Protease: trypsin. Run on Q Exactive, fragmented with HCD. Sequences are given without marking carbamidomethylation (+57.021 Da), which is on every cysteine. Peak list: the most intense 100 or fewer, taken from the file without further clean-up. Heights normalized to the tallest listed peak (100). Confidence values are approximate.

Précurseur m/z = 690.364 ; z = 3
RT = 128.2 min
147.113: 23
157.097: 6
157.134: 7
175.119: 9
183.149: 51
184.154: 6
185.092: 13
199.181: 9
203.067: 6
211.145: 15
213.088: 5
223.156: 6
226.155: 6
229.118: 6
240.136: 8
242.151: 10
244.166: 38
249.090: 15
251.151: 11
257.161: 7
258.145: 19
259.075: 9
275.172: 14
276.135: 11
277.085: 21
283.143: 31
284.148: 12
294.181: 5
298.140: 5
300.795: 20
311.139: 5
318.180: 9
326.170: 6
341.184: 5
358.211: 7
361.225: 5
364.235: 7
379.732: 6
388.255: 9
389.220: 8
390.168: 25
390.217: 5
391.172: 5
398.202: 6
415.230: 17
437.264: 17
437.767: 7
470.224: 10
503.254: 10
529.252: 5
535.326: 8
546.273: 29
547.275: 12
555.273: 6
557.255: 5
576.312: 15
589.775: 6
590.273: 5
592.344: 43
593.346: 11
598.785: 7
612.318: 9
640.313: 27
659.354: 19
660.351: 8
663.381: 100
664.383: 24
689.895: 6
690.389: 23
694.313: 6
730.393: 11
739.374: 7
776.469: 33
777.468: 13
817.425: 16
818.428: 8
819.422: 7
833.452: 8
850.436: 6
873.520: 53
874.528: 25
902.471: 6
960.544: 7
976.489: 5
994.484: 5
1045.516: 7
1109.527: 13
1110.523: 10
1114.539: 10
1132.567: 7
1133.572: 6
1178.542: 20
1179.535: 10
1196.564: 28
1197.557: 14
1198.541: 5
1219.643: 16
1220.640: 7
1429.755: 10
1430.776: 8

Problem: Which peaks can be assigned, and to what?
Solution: 147.113 y1 +K, 275.172 y2 +Q, 388.255 y3 +L, 535.326 y4 +F, 592.344 y5 +G, 663.381 y6 +A, 776.469 y7 +I, 873.520 y8 +P, 437.264 y8^2, 960.544 y9 +S, 1219.643 y12 +GSD, 1429.755 y14 +PL, 277.085 b2 +M[+15.9949]E, 390.168 b3 +L, 503.254 b4 +L, 640.313 b5 +H, 850.436 b7 +PL, 1109.527 b10 +GSD, 555.273 b10^2, 1196.564 b11 +S, 598.785 b11^2, 739.374 b14^2 +PIA, 257.161 y2-H2O, 258.145 y2-NH3, 213.088 b2-CH4SO, 259.075 b2-H2O, 326.170 b3-CH4SO, 576.312 b5-CH4SO, 976.489 b9-H2O, 546.273 b10-H2O^2, 1132.567 b11-CH4SO, 1178.542 b11-H2O, 589.775 b11-H2O^2, 249.090 a2, 612.318 a5, 157.097 internal SP-CO, 183.149 internal PL-CO, 185.092 internal SP, 203.067 internal SD, 211.145 internal PL, 223.156 internal LH-CO, 242.151 internal LQ, 251.151 internal LH, 276.135 internal AGF, 318.180 internal GFL, 364.235 internal LLH, 389.220 internal FLQ, 470.224 internal PLGSD, 557.255 internal PLGSDS, 184.154 internal PL-CO 13C, 391.172 b3 13C, 437.767 y8^2 13C, 590.273 b11-H2O^2 13C, 593.346 y5 13C, 664.383 y6 13C, 777.468 y7 13C, 874.528 y8 13C, 1110.523 b10 13C, 1133.572 b11-CH4SO 13C, 1179.535 b11-H2O 13C, 1220.640 y12 13C

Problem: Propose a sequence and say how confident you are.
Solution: M[+15.9949]ELLHPLGSDSPIAGFLQK
How sure: 0.99
Other possibilities: none in contention

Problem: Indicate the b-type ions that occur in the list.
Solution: b2, b3, b4, b5, b7, b10, b11 and b14.

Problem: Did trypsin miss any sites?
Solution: No site was missed.

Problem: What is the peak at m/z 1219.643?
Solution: The signal at m/z 1219.643 corresponds to y12, namely the last 12 residues (GSDSPIAGFLQK), charge 1+.